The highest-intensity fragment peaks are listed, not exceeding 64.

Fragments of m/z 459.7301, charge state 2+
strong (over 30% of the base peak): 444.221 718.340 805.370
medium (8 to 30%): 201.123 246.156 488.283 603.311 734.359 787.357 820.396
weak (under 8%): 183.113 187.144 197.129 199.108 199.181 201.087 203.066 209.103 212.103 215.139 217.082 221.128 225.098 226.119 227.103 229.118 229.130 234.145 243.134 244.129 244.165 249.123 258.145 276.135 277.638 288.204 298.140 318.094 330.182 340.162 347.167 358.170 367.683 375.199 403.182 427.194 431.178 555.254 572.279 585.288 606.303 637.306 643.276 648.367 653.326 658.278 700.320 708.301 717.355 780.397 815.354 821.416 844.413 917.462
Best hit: LSDDLEAR
Chance of being right: 0.99
Next best: none
Molecular formula: C37H63N11O16
Theoretical neutral mass: 917.4454 Da
Error: +0.2 ppm
Share of listed intensity explained: 62%
Cleavages seen: 6 of 7
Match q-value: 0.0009
Precursor neutral mass: 917.446 Da
Stretches of unproven order: A7-R8
Interpreted peaks: y2 (246.156); y3 (375.199); y4 (488.283); y5 (603.311); y6 (718.340); y7 (805.370); b2 (201.123); b4 (431.178); y2-NH3 (229.130); y3-NH3 (358.170); y7-H2O (787.357); b2-H2O (183.113); b3-H2O (298.140); a4 (403.182); internal-EA (201.087); internal-SD (203.066); internal-LE-CO (215.139); internal-DL (229.118); internal-LE (243.134); internal-SDD (318.094)

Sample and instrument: Species: Saccharomyces cerevisiae. Recorded for this sample: material: affinity pull-down eluate. Proteins were proteolysed with trypsin. Spectra were acquired on Orbitrap Fusion Lumos. Peaks come from MaxQuant's processed lists, in which most multiply charged fragments are given as 1+.